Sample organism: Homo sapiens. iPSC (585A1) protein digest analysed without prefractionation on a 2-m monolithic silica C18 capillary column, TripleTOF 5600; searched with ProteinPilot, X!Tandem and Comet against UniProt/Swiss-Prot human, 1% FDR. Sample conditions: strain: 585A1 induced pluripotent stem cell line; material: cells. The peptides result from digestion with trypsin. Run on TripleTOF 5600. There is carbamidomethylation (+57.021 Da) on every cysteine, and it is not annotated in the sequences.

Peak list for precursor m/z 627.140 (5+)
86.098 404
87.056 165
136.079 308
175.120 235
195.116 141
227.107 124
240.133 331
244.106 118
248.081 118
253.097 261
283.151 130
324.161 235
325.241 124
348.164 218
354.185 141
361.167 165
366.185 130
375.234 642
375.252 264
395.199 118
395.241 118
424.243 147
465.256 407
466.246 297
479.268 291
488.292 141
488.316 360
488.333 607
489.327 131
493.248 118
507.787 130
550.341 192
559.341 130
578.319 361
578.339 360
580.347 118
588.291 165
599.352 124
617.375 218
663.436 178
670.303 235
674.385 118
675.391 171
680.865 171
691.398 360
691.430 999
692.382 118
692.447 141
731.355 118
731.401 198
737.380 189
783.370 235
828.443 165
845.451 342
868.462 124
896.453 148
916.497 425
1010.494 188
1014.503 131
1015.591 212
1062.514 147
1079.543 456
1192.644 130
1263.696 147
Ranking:
  LVHDLLPPEVCSLLNPAAIYANNEISLR | 0.90
Formula: C140H227N37O42S
Matched intensity: 31%
Cleavages seen: 11 of 27
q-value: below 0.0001
Protein: Isoform 2 of 5'-nucleotidase domain-containing protein 2 (NT5DC2, Q9H857-2)
Taxon: Homo sapiens
Order not shown by the fragments: L1-L5, L6-E9, V10-L13, L14-A18, N23-E24, S26-L27
Peak assignments:
  86.098 L/I immonium
  87.056 N immonium
  175.120 y1
  375.234 y3
  488.316 y4
  507.787 b9^2
  550.341 a5
  578.339 b5
  599.352 y5-H2O
  731.401 y6
  737.380 b13^2
  845.451 y7
  916.497 y8
  1062.514 y9-NH3
  1079.543 y9
  1192.644 y10